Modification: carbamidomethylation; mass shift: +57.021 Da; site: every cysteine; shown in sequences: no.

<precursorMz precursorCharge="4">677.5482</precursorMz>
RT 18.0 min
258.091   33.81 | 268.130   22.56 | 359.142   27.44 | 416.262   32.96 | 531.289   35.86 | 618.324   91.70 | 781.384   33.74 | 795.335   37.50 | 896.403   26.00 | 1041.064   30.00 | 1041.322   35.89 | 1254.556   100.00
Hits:
  SSSSVTTSETQPCTPSSSDYSDLQR	fairly confident
Elemental formula: C107H171N31O49S
Monoisotopic mass: 2706.1563 Da
Intensity explained: 70%
Cleavages seen: 6 of 24
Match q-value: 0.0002
Organism: Homo sapiens
Precursor neutral mass: 2706.164 Da
Stretches of unproven order: S1-T14, P15-S18, L23-R25
Ions assigned: 258.09 int(PC), 416.26 y3, 531.29 y4, 618.32 y5, 781.38 y6, 896.40 y7, 1254.56 y11

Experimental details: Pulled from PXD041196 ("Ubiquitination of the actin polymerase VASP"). The sample material stems from Homo sapiens. The sample: strain: HEK293; material: immunoprecipitated Myc-VASP gel band; genotype: overexpression of Myc-tagged human VASP; treatment: MG-132; dose: 10 µM; time: 1 h; extract: Myc immunoprecipitation. Protease for the digest: trypsin. The mass spectrometer used was Q Exactive HF, with HCD as the fragmentation method.